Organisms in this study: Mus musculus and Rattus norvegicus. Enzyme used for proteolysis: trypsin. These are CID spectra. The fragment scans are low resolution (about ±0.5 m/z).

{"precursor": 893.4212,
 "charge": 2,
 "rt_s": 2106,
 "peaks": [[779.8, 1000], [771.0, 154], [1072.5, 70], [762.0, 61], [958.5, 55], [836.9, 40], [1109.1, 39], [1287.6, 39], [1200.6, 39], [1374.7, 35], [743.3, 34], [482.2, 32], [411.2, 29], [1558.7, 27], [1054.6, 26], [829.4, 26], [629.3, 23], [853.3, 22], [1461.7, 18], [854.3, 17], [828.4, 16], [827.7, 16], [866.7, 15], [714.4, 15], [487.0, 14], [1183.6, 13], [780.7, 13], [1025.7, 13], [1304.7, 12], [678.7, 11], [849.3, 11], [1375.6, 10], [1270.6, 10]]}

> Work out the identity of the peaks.
y14++ (779.8), y14-H2O++ (771.0), y9 (1072.5), y8 (958.5), y15++ (836.9), y10 (1200.6), y12 (1374.7), y6 (743.3), y3 (411.2), y14 (1558.7), y9-H2O (1054.6), y5 (629.3), b8 (828.4), b7 (714.4), b12 (1304.7)

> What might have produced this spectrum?
INPSSSQNSQNFATYK 99%

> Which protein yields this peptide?
Glutamate receptor 2 (Gria2, P23819, Mus musculus), residues 855 to 870; it is shared, with other genes numbering 1.